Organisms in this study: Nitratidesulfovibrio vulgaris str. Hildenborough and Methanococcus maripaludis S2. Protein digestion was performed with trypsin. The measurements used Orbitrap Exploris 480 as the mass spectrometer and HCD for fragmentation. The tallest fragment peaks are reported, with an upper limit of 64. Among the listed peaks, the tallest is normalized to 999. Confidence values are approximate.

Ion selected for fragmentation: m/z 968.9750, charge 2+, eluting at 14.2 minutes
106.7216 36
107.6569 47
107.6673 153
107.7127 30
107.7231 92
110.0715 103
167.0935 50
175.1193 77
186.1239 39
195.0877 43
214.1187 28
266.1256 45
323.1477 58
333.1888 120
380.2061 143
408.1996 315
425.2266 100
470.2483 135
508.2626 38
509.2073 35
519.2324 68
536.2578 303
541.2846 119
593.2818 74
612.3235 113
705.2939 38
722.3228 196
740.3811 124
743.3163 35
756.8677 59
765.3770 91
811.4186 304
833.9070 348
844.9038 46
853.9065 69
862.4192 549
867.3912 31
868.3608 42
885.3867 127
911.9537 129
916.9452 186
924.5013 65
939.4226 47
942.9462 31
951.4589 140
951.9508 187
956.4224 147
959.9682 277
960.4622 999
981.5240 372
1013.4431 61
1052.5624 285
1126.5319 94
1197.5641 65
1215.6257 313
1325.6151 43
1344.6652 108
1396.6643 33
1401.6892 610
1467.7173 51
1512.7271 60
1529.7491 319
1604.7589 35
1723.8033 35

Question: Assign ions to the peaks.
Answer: 175.1193 (y1), 333.1888 (y3), 470.2483 (y4), 541.2846 (y5), 612.3235 (y6), 740.3811 (y7), 811.4186 (y8), 924.5013 (y9), 981.5240 (y10), 1052.5624 (y11), 1215.6257 (y12), 1344.6652 (y13), 1401.6892 (y14), 1529.7491 (y15), 765.3770 (y15^2), 833.9070 (y16^2), 862.4192 (y17^2), 911.9537 (y18^2), 214.1187 (b2), 408.1996 (b4), 536.2578 (b5), 593.2818 (b6), 722.3228 (b7), 885.3867 (b8), 956.4224 (b9), 1013.4431 (b10), 1126.5319 (b11), 1197.5641 (b12), 1325.6151 (b13), 1396.6643 (b14), 1604.7589 (b16), 1512.7271 (y15-NH3), 756.8677 (y15-NH3^2), 853.9065 (y17-NH3^2), 519.2324 (b5-NH3), 705.2939 (b7-NH3), 868.3608 (b8-NH3), 186.1239 (a2), 380.2061 (a4), 508.2626 (a5), 959.9682 (parent-H2O^2), 960.4622 (parent-NH3^2), 167.0935 (int(GH-CO)), 195.0877 (int(GH)), 266.1256 (int(HQ)), 323.1477 (int(GHQ)), 110.0715 (imm H)

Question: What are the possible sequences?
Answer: NVGHQGEYAGIAQAAHSAR - very high, 99%